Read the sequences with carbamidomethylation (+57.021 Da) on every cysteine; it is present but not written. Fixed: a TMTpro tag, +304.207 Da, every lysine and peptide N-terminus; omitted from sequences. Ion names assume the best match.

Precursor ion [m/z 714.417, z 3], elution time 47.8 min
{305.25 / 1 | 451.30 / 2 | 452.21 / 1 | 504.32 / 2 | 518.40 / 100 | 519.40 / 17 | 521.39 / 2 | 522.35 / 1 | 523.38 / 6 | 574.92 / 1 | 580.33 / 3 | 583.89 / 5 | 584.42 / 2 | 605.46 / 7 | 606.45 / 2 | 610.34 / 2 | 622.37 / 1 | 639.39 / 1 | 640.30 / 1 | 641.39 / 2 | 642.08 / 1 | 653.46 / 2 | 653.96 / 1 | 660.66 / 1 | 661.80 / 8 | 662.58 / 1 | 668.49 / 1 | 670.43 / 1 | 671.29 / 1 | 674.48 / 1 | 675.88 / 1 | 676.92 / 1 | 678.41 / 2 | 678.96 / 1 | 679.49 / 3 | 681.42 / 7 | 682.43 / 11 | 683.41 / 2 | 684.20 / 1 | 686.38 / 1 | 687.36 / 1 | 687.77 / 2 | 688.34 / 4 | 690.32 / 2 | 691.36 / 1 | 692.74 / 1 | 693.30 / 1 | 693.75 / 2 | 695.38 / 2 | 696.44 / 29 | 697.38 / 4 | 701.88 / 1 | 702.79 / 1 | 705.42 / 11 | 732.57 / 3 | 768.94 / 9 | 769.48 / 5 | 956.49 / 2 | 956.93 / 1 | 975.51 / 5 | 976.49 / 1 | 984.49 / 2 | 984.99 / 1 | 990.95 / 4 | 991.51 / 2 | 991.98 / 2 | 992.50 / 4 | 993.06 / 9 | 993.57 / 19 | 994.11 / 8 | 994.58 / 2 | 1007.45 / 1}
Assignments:
768.94	b8++
605.46	y3+
975.51	b6+
583.89	y5++
606.45	y3+ M+1
976.49	b6+ M+1
Best candidate: EQQVADEKPGK
Probability: 90%
Modified residues: only the fixed ones
Calculated mass: 2140.2310 Da
Explained intensity: 8%
Bonds covered: 2 of 10
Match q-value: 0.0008
From protein: Ribose ABC transporter, periplasmic ribose-binding protein RbsB (KY5_6928, A0A291QKB2)
Protein positions: 40-50
Organism: Streptomyces formicae
Order not fixed by the main ion series: E1-D6, E7-K8, P9-K11

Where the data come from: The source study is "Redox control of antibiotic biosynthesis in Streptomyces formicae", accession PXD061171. The sample is from Streptomyces formicae. Peptides were produced with trypsin as the protease. Spectra were recorded on Orbitrap Eclipse using CID fragmentation. Fragment m/z values are accurate only to about 0.5.